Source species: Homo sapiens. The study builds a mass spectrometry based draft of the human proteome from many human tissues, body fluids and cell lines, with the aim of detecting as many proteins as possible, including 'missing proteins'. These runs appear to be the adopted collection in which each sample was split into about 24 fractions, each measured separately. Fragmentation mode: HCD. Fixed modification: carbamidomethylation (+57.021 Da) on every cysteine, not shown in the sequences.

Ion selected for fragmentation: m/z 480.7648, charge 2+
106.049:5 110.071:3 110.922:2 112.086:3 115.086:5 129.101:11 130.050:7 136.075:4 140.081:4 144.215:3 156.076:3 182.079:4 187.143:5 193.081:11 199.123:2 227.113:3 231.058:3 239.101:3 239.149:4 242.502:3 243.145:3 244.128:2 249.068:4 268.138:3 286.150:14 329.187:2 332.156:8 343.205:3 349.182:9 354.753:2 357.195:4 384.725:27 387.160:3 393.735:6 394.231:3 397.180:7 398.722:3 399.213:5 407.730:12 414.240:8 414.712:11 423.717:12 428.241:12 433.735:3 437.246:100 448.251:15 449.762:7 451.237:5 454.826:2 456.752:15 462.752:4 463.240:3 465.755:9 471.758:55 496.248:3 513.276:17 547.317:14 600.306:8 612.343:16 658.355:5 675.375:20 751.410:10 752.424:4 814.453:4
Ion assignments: y_1+ +S = 106.05, y_2+ +S = 193.08, y_3+ +R = 349.18, y_4+ +V = 448.25, y_5+ +V = 547.32, y_6+ +Q = 675.38, b_1+ +[Acetyl]-S = 130.05, b_2+ +R = 286.15, b_4+ +QV = 513.28, b_5+ +V = 612.34, b_6++ +R = 384.73, b_7++ +S = 428.24, y_3-NH3+ = 332.16, y_6-NH3+ = 658.36, y_6-H2O++ = 329.19, y_7-NH3+ = 814.45, y_7-NH3++ = 407.73, b_2-H2O+ = 268.14, b_3-NH3+ = 397.18, b_4-NH3+ = 496.25, b_6-NH3+ = 751.41, prec-H2O++ = 471.76, VRS internal = 343.21, immonium R-NH3 = 112.09
Putative IDs:
1. [Acetyl]-SRQVVRSS | 0.99
Modified residues: acetylation on the N-terminus
Chemical formula: C38H69N15O14
Monoisotopic mass: 959.5148 Da
Error: +0.2 ppm
Share of listed intensity explained: 49%
Backbone bonds with an ion: 7 of 7
Protein: Coronin-1A (CORO1A, P31146)
Position in protein: 2-9
Species: Homo sapiens
Residues whose order the peaks leave open: none